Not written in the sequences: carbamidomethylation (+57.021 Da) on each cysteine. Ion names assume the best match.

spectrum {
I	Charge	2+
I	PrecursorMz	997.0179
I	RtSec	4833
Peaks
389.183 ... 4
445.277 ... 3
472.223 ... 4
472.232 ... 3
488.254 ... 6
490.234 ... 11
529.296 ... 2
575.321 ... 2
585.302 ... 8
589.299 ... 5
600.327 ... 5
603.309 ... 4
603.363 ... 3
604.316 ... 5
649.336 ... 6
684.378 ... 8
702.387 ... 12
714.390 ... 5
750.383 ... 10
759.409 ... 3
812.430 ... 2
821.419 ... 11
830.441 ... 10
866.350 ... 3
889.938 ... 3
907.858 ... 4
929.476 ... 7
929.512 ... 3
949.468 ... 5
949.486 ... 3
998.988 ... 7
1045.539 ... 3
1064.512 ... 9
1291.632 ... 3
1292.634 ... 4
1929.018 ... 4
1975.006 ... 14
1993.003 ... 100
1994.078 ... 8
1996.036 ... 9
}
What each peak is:
y5 445.277
y7 +GM(ox) 649.336
y8 +T 750.383
y9 +A 821.419
y11 +GA 949.486
y12 +D 1064.512
y15 +GAV 1291.632
y20(2+) 889.938
b5 490.234
b7 +IV 702.387
b8 +G 759.409
b9 +A 830.441
b10 +V 929.512
b5-H2O 472.223
b6-H2O 585.302
b7-H2O 684.378
b9-H2O 812.430
prec 1993.003
int(LSGM) 389.183
y15 iso1 1292.634
Candidate sequences:
#1 TLSGMIVGAVDGAATGM(ox)AIGGK (prob. 99%)
Modifications: oxidation on M17
Precursor mass error: +9.7 ppm
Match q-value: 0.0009

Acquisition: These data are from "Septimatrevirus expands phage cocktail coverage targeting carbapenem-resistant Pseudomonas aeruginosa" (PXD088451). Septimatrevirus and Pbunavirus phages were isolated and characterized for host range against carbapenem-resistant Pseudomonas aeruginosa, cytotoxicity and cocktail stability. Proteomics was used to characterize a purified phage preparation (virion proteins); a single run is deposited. Digested with trypsin. Instrument = timsTOF HT.